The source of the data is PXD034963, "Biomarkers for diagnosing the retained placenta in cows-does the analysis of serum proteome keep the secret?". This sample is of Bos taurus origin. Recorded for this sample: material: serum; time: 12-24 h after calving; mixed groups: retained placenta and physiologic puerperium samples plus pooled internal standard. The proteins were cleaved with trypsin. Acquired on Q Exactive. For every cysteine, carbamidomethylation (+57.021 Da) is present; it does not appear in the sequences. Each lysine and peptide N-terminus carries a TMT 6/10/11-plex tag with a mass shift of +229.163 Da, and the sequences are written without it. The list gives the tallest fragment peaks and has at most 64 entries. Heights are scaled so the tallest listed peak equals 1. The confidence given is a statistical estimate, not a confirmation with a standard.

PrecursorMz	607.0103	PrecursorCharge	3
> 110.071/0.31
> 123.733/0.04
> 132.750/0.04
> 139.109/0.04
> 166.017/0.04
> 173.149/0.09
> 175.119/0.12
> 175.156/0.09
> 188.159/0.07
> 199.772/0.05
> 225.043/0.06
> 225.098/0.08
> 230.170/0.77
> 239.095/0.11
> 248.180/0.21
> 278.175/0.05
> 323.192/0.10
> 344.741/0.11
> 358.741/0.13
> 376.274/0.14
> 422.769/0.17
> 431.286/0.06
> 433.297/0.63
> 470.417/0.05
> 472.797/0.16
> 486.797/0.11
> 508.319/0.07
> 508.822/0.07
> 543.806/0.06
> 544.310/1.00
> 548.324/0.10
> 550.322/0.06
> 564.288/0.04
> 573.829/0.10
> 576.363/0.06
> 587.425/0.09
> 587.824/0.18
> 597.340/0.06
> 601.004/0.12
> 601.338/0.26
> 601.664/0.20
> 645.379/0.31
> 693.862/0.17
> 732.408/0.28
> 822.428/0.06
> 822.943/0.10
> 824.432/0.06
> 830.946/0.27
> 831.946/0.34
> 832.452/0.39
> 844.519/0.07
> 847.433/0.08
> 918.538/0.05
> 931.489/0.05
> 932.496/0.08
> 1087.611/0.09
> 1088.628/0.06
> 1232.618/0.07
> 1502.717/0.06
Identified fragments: y1 = 376.274, y2 = 433.297, y3 = 548.324, y4 = 645.379, y4 2+ = 323.192, y5 = 732.408, y6 = 847.433, b1 = 587.425, b2 2+ = 358.741, b3 = 844.519, b3 2+ = 422.769, b4 2+ = 486.797, b5 = 1087.611, b5 2+ = 544.310, b6 2+ = 587.824, b8 2+ = 693.862, precursor-H2O 3+ = 601.004, precursor-NH3 3+ = 601.338, whole tag = 230.170
Peptide: KEQQDSPDGK [confident, 99%]
Modifications: only the fixed ones; Calculated mass: 1818.0092 Da; Precursor mass error: -0.1 ppm; Share of listed intensity explained: 54%; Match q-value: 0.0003; Taxon: Bos taurus; Neutral mass: 1818.009 Da; Order not fixed by the main ion series: none